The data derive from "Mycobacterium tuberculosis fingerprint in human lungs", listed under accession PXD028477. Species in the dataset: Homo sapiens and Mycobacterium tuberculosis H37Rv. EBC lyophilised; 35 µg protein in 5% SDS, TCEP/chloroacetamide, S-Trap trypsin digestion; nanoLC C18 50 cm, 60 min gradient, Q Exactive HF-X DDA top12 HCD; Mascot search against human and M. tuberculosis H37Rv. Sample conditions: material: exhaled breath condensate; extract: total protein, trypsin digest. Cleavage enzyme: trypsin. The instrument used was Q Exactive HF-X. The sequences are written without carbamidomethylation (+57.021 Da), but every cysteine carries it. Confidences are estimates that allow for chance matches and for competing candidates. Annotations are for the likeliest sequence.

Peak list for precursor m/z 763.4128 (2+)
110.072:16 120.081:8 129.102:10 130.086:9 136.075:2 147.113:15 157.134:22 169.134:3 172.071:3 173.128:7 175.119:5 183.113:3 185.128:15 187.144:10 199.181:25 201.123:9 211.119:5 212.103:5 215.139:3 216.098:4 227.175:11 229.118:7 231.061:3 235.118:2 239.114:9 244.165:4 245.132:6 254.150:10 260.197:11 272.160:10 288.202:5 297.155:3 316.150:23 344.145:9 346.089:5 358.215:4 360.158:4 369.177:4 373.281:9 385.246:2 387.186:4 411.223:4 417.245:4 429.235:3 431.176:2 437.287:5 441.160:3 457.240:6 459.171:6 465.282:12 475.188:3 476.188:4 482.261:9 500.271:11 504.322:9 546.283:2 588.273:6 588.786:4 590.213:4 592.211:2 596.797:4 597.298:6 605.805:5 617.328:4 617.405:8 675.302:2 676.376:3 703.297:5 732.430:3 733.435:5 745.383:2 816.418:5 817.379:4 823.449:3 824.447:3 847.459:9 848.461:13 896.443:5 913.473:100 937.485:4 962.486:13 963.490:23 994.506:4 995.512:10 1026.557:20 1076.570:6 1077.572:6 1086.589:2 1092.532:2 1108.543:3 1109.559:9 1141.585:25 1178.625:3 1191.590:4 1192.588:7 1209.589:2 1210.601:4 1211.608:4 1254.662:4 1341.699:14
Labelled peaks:
ion	m/z
a2	157.134
y1	175.119
b2	185.128
a3	244.165
b3-H2O	254.150
b3	272.160
y2	288.202
internal PAQ	297.155
internal SLD	316.150
b4	385.246
y3	417.245
internal ISLD	429.235
y8^2	457.240
b5-H2O	482.261
b5	500.271
y4	546.283
y5	617.328
y6	745.383
y7	816.418
y8-NH3	896.443
y8	913.473
y9	1026.557
y10	1141.585
y11	1254.662
y12	1341.699
Peptide call: AISLDLPAQAEELR
Estimated probability: 0.99
PTMs: none
Molecular formula: C66H112N18O23
Precursor mass error: -2.4 ppm
Share of listed intensity explained: 40%
Backbone bonds with an ion: 12 of 13
Protein match: Probable acyl-CoA dehydrogenase FadE22 (fadE22, I6X654)
Protein's organism: Mycobacterium tuberculosis
Observed mass: 1524.811 Da